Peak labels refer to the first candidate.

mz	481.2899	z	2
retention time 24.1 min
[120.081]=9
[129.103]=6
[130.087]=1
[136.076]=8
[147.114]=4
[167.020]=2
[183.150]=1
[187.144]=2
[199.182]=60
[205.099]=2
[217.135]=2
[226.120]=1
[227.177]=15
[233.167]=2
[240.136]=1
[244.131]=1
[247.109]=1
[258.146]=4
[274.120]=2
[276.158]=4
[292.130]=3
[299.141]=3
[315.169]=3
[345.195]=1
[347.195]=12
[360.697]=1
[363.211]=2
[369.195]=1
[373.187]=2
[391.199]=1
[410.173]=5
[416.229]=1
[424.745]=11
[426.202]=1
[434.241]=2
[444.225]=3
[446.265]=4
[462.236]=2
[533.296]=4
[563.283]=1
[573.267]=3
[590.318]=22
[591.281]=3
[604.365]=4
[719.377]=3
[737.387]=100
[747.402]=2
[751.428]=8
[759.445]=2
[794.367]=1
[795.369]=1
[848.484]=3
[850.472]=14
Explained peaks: Imm-F 120.081 | y1-H2O 129.103 | y1-NH3 130.087 | y1 147.114 | a2 183.150 | y7-NH3++ 416.229 | y7++ 424.745 | y5 604.365 | y6 751.428 | y7 848.484
Match: LPFFRPGK (high, 90%)
PTMs: none; Theoretical neutral mass: 960.5545 Da; Precursor error: +11.1 ppm; Share of listed intensity explained: 13%; Backbone bonds with an ion: 4 of 7; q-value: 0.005; Measured neutral mass: 960.565 Da; Order not shown by the fragments: F4-G7
Probably co-isolated: ILFGSVAEK/2 at m/z 482.28, with b2 227.177 | y2 276.158 | y3 347.195 | y4 446.265 | y5 533.296 | y6 590.318 | y7 737.387 | y8 850.472

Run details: Recorded for this sample: material: cells; genotype: wild type; treatment: electron donor: methanol; dose: 20 mM; medium: sulfate basal medium with cobalt and vitamin B12; time: mid-exponential phase. Proteins were proteolysed with trypsin. Setup: Orbitrap Exploris 480, HCD.